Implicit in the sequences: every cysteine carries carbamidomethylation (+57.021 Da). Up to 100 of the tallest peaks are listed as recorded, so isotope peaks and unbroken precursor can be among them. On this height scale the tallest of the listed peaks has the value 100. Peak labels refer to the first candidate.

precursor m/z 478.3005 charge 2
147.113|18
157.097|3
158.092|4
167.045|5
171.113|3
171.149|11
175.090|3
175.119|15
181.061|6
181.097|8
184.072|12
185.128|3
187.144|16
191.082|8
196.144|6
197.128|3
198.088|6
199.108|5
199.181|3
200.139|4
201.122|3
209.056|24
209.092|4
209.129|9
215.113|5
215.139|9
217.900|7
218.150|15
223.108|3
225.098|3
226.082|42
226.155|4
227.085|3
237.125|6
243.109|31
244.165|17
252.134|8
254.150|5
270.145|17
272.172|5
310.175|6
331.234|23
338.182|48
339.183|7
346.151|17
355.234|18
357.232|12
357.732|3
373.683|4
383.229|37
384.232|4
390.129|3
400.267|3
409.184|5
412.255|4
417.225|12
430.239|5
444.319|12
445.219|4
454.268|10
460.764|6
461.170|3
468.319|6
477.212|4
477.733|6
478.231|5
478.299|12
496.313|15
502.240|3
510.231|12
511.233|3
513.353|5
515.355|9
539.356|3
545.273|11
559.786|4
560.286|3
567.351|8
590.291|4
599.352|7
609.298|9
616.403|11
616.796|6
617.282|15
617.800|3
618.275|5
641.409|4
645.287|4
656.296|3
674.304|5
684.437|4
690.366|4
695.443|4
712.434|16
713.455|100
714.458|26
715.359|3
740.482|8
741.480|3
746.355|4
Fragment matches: 147.113 -> y1 | 200.139 -> y2-H2O | 201.122 -> y2-NH3 | 218.150 -> y2 | 252.134 -> int PTA-H2O | 270.145 -> int PTA | 331.234 -> y3 | 357.232 -> y7++ | 357.732 -> y7++ isotope | 383.229 -> int PTAI | 384.232 -> int PTAI isotope | 444.319 -> y4 | 478.299 -> p++ | 496.313 -> int PTAII | 515.355 -> y5 | 567.351 -> int PTAIIA | 616.403 -> y6 | 695.443 -> y7-H2O | 713.455 -> y7 | 714.458 -> y7 isotope
Possible identities:
#1 NKPTAIIAK | 99%
Mods: none | Error: +0.2 ppm | Matched intensity: 35% | Backbone bonds with an ion: 7 of 8 | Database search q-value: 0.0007 | Species: Bos taurus | Observed mass: 954.586 Da | Residues whose order the peaks leave open: N1-K2

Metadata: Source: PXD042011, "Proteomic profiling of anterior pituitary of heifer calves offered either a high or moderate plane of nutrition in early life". Source species: Bos taurus. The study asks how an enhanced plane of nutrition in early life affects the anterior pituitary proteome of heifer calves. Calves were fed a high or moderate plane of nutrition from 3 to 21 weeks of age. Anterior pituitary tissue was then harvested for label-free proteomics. enzyme=trypsin. These are HCD spectra acquired on Q Exactive HF.